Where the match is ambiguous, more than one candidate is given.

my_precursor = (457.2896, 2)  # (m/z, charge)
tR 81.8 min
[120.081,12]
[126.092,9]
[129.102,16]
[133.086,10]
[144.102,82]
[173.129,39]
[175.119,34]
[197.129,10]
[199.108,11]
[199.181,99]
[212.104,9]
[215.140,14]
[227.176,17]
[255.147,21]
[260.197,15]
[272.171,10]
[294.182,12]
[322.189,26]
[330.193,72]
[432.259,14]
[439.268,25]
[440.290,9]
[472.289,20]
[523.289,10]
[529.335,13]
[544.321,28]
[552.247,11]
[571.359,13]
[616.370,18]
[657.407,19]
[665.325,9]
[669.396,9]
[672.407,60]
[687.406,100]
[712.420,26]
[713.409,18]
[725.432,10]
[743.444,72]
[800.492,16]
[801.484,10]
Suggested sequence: IIASAPTLK
How sure: 99%
PTMs: none | Monoisotopic mass: 912.5644 Da | Precursor mass error: +0.3 ppm | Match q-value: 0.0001
Peak annotations: {"260.197": "y2", "529.335": "y5", "616.370": "y6", "687.406": "y7", "800.492": "y8", "227.176": "b2", "129.102": "y1-H2O", "440.290": "y4-H2O", "669.396": "y7-H2O", "199.181": "a2"}

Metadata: Taxon: Mycobacterium tuberculosis H37Rv. Proteins were proteolysed with trypsin. MS used: Orbitrap Eclipse.